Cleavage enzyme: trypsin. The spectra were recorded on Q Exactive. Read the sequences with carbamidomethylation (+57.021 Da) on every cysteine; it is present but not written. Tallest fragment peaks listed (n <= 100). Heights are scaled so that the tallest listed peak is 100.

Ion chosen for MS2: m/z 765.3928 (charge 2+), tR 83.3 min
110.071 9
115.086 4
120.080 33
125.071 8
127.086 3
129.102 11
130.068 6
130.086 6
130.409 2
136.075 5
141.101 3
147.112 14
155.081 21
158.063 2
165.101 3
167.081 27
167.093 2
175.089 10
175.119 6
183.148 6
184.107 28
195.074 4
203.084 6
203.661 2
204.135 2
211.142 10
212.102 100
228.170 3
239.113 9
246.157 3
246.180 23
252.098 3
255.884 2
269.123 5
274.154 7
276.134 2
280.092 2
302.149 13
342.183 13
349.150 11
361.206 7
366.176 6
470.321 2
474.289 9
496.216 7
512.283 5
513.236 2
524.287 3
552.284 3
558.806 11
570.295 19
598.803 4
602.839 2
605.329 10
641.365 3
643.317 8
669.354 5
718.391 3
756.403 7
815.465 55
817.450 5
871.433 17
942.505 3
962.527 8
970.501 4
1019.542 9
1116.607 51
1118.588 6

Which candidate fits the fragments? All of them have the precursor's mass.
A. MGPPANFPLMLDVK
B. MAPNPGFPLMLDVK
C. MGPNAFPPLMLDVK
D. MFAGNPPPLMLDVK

B, peptide MAPNPGFPLMLDVK.

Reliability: 99%
Labelled peaks:
ion	m/z
Imm-F	120.080
y1-H2O	129.102
y1-NH3	130.086
y1	147.112
a2	175.089
b2	203.084
y2-H2O	228.170
y2	246.180
internal NPG	269.123
internal PGF	302.149
internal PLM	342.183
y3	361.206
internal PNPG	366.176
y4	474.289
internal PGFPL	512.283
y10^2+	558.806
internal PLMLD	570.295
y5	605.329
y7	815.465
y8	962.527
y10	1116.607